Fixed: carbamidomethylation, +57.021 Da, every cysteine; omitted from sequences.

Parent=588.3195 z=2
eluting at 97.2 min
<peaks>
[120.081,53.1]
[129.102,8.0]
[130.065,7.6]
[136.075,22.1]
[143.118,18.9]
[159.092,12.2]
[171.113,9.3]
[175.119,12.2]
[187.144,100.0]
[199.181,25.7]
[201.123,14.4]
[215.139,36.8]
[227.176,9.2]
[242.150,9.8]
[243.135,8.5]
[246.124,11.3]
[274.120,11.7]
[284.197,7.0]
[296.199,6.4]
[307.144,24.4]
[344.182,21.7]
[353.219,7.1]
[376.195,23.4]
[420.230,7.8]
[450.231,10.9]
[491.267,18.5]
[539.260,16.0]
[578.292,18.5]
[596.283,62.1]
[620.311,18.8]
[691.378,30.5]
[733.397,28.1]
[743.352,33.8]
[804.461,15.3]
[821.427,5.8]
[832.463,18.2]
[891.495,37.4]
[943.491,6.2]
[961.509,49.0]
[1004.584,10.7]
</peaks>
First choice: TLEVLEALCK
Chance of being right: 99%
Explained intensity: 40%; Bond coverage: 7 of 9; Protein: BLOC-1-related complex subunit 6 (BORCS6, Q96GS4); Position in protein: 348-357; Protein's organism: Homo sapiens; Precursor neutral mass: 1174.624 Da
Marked peaks:
y2	307.144
y3	420.230
y4	491.267
y5	620.311
y6	733.397
y7	832.463
y8	961.509
b2	215.139
b3	344.182
y1-H2O	129.102
y8-H2O	943.491
a2	187.144
Likely interfering peptide: LISWYDNEFGYSNR (3+, m/z 588.60): y1 175.119, b2 227.176, y3 376.195, y4 539.260, y5 596.283, y6 743.352

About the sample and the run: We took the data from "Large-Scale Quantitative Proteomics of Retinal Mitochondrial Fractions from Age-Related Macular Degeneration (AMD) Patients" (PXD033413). Organism: Homo sapiens. Protein cleavage by trypsin. Acquired on Orbitrap Fusion Lumos.